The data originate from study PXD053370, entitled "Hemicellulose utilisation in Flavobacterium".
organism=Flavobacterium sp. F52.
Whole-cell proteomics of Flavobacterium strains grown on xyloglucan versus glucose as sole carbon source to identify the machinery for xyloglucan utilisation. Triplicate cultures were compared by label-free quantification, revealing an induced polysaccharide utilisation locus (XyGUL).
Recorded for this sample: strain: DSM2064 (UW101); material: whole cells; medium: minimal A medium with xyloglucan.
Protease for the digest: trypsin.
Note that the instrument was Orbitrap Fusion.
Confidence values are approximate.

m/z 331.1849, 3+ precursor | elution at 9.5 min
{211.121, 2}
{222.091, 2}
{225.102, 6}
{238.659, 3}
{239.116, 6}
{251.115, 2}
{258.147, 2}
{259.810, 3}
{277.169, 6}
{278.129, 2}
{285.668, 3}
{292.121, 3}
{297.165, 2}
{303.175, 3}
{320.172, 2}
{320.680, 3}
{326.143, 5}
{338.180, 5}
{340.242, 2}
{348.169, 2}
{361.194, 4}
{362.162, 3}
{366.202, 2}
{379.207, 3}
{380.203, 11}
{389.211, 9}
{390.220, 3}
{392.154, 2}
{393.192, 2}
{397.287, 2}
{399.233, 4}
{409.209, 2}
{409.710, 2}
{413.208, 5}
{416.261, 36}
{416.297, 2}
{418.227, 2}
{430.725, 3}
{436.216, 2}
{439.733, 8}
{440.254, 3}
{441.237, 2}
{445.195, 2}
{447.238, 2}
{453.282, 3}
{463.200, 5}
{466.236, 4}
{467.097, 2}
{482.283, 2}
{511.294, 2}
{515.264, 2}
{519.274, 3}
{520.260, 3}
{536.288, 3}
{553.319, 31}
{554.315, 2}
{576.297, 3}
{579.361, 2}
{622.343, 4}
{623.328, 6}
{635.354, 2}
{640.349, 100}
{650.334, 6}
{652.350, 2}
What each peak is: 211.12 is internal-TH-CO; 239.12 is internal-TH; 259.81 is y6+++; 303.18 is y2+; 320.17 is internal-SHL-H2O; 320.68 is y5++; 326.14 is internal-THS; 338.18 is internal-SHL; 379.21 is internal-HLQ; 380.20 is y6-H2O++; 389.21 is y6++; 399.23 is y3-NH3+; 416.26 is y3+; 430.73 is y7-H2O++; 439.73 is y7++; 536.29 is y4-NH3+; 553.32 is y4+; 576.30 is b5+; 622.34 is y5-H2O+; 623.33 is y5-NH3+; 640.35 is y5+
Proposed peptide: LTHSHLQR
Match confidence: 0.99
Molecular formula: C42H70N16O12
Calculated mass: 990.5359 Da
Precursor mass error: -3.1 ppm
Intensity explained: 69%
Cleavages seen: 6 of 7
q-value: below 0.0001
Residues the ladder does not order: Q7-R8